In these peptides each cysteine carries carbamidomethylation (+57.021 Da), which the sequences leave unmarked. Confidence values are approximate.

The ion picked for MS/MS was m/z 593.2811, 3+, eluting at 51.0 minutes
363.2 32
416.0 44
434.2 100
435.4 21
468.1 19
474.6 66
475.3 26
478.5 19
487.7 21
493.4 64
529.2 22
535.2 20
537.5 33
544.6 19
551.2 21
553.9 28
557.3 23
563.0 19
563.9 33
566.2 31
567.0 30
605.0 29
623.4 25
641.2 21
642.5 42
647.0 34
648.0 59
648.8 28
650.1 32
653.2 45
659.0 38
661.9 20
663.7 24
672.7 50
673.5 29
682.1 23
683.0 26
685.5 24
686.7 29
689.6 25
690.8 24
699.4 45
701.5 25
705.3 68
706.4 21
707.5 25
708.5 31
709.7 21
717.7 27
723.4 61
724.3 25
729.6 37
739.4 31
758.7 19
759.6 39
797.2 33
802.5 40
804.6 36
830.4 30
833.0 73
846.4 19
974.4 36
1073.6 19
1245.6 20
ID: AAGTDGPFQEVDGVASTR - 99%
Modified residues: none; Monoisotopic mass: 1776.8279 Da; Intensity explained: 33%
Assigned peaks:
  363.2 y3
  434.2 y4
  705.3 y7
  804.6 y8
  605.0 y11^2
  653.2 y12^2
  682.1 y13^2
  739.4 y14^2
  974.4 b10
  487.7 b10^2
  1073.6 b11
  537.5 b11^2
  1245.6 b13
  623.4 b13^2
  672.7 b14^2
  708.5 b15^2
  802.5 b17^2
  435.4 y4 M+1
  706.4 y7 M+1

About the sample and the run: The study's record names Mus musculus and Rattus norvegicus. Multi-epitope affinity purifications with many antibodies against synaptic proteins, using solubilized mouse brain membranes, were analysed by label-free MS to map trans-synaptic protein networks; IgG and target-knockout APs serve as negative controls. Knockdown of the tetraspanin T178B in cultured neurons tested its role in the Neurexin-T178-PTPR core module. Sample details: material: brain membrane fraction; treatment: affinity purification with anti-PTPRS; method: Orbitrap Elite, CID top10. The digesting enzyme was trypsin. Peptide fragmentation: CID. Expect fragment mass errors of up to 0.5 m/z.